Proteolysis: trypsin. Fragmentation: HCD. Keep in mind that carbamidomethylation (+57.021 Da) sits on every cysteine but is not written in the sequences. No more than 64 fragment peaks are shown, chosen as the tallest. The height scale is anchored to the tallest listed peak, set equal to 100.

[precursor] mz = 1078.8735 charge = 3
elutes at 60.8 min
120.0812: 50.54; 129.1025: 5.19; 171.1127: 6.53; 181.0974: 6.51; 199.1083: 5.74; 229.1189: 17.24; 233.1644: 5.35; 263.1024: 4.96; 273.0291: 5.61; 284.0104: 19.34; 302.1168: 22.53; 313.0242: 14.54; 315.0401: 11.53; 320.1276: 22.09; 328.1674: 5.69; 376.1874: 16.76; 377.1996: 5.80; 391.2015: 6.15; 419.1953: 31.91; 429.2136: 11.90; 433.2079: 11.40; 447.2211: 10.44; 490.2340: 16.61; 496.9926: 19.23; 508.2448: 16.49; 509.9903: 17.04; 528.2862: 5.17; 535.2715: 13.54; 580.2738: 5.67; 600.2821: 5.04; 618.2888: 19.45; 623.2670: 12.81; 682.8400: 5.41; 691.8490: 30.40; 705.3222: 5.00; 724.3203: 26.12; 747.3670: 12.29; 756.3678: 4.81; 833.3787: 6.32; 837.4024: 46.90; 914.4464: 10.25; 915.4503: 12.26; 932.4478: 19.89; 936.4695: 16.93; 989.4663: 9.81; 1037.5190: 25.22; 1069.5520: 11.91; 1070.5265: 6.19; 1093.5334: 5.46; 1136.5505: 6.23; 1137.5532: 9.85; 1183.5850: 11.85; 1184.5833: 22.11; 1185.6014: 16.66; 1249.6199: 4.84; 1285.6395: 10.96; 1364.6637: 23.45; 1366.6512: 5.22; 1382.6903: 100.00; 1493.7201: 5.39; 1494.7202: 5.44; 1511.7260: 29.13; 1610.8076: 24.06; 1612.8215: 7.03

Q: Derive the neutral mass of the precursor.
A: 3233.599 Da [(m/z − 1.00728) × 3].

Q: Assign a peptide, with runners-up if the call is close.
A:
  STMVAQSQVGFIDFIVEPTFTVLTDMTEK: very high, 99%

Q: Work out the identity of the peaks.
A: 1382.69 -> y_12 | 120.08 -> immonium F | 837.40 -> y_7 | 419.20 -> b_4 | 691.85 -> y_12^2+ | 1511.73 -> b_14 | 724.32 -> y_6 | 1037.52 -> y_9 | 1610.81 -> y_14 | 1364.66 -> b_13 | 302.12 -> b_3-H2O | 1184.58 -> y_10 | 320.13 -> b_3 | 932.45 -> b_9 | 618.29 -> b_6 | 229.12 -> ID internal | 936.47 -> y_8 | 376.19 -> FID internal | 490.23 -> b_5 | 508.24 -> y_4 | 623.27 -> y_5 | 747.37 -> y_13-H2O^2+ | 433.21 -> GFID internal | 1285.64 -> y_11 | 447.22 -> PTFT internal | 914.45 -> b_9-H2O | 989.47 -> b_10 | 171.11 -> VA internal | 181.10 -> PT-H2O internal | 833.38 -> b_8 | 1136.55 -> b_11 | 391.20 -> a_4 | 377.20 -> y_3 | 199.11 -> PT internal | 1494.72 -> b_14-NH3 | 682.84 -> y_12-H2O^2+ | 1493.72 -> b_14-H2O | 129.10 -> y_1-H2O | 600.28 -> b_6-H2O | 705.32 -> b_7 | 263.10 -> DF internal | 1249.62 -> b_12 | 756.37 -> y_13^2+